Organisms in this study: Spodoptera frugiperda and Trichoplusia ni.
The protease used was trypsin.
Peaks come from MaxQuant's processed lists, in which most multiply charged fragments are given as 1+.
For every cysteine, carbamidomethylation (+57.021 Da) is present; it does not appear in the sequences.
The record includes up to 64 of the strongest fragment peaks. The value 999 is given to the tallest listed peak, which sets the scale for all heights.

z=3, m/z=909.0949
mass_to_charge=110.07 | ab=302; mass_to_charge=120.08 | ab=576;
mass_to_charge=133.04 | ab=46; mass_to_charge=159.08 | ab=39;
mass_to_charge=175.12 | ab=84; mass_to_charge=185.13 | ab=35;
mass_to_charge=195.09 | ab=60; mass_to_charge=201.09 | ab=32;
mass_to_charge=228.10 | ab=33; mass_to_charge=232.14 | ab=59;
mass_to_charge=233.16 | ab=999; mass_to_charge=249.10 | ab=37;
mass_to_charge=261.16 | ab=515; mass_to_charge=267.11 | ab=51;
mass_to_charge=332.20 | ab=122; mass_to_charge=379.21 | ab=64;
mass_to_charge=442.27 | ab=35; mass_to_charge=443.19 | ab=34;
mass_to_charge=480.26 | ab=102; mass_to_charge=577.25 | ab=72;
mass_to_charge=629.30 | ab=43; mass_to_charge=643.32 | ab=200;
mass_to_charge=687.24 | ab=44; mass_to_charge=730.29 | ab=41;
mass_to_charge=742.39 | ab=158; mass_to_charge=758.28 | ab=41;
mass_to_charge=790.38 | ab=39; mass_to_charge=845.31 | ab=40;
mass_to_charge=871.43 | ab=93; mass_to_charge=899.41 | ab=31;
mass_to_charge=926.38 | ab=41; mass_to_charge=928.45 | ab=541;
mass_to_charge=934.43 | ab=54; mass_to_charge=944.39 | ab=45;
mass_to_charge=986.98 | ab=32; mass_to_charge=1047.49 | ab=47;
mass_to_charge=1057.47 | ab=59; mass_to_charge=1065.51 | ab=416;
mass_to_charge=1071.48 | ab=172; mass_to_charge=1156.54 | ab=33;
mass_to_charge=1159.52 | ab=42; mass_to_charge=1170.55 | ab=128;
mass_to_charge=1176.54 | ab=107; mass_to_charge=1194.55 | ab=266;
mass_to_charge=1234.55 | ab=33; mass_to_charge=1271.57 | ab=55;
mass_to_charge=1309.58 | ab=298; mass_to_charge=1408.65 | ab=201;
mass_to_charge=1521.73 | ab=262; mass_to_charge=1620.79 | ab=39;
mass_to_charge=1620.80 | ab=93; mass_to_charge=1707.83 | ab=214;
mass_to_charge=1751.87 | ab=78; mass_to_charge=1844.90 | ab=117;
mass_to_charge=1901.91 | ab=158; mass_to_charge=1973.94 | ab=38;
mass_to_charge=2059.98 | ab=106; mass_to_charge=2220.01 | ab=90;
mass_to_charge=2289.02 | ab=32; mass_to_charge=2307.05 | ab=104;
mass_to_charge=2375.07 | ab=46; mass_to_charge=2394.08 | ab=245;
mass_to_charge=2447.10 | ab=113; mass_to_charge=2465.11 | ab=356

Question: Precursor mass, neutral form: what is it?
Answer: Taking the proton mass 1.00728 off the m/z and then multiplying by 3 gives 2724.263 Da.

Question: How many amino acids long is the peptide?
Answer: Residue count: 25.

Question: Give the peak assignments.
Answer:
ion	m/z
y1 +R	175.12
y2 +G	232.14
y3 +F	379.21
y4 +T	480.26
y5 +Y	643.32
y6 +V	742.39
y7 +E	871.43
y8 +G	928.45
y9 +H	1065.51
y10 +E	1194.55
y11 +D	1309.58
y12 +V	1408.65
y13 +L	1521.73
y14 +V	1620.80
y15 +S	1707.83
y16 +H	1844.90
y17 +G	1901.91
y18^2+ +A	986.98
y19 +S	2059.98
y20 +C	2220.01
y21 +S	2307.05
y22 +S	2394.08
y23 +A	2465.11
b2 +FI	261.16
b3 +A	332.20
b17^2+	899.41
y9-H2O	1047.49
y10-H2O	1176.54
y21-H2O	2289.02
y23-H2O	2447.10
a2	233.16
int. AS	159.08
int. IA	185.13
int. GH	195.09
int. EH-H2O	249.10
int. EH	267.11
imm(H)	110.07
imm(F)	120.08
imm(C(cam))	133.04

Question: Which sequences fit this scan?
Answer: FIASSCSAGHSVLVDEHGEVYTFGR
Assignment confidence: 0.99
Other contenders: none in contention

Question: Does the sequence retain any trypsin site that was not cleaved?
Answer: None present.

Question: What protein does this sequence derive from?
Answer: Protein RCC2 homolog (LOC118279904, A0A9R0ERM9, Spodoptera frugiperda), residues 124 to 148 (shared; other genes: 1).